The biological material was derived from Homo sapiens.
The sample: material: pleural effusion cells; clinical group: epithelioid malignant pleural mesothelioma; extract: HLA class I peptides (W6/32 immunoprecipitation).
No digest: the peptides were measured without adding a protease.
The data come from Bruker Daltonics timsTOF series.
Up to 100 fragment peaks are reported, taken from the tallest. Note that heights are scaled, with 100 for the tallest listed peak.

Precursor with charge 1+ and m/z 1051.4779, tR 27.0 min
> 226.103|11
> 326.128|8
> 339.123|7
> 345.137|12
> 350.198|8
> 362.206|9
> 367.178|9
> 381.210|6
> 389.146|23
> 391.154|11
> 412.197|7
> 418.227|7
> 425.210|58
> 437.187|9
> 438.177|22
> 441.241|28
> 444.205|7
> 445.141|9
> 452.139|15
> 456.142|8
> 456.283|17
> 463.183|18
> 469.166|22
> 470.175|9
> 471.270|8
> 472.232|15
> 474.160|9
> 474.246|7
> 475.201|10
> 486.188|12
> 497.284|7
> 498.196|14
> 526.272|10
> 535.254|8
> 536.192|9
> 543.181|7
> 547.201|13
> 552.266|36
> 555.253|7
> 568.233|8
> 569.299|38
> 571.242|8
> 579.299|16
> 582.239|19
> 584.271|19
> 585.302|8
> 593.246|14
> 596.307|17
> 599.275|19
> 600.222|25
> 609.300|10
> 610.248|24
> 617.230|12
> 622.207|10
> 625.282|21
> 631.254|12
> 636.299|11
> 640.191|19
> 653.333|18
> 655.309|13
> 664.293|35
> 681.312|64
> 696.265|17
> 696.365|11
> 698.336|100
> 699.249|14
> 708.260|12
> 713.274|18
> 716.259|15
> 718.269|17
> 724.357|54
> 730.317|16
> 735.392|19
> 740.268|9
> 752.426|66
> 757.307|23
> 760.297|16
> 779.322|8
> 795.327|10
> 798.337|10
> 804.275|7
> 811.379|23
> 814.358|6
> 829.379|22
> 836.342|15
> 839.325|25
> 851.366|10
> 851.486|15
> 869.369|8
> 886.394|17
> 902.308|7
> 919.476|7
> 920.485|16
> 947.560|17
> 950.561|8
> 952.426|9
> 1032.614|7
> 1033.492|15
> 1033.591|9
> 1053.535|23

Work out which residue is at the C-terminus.
F, phenylalanine.

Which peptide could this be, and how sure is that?
VINNQEMGF
Est. probability: 0.99

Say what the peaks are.
ion	m/z
b6	698.336
b6-NH3	681.312
b5	569.299
b5-NH3	552.266
b4	441.241
y7	839.325
QEM internal	389.146
b7	829.379
b8	886.394
y6-NH3	708.260
NNQE internal	486.188
b8-NH3	869.369

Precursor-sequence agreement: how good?
The theoretical value, m/z 1051.4877, yields a relative error of -9.3 ppm.

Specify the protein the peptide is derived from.
Spectrin beta chain, non-erythrocytic 1 (SPTBN1, Q01082), residues 2228 to 2236.

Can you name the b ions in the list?
b4, b5, b6, b7 and b8.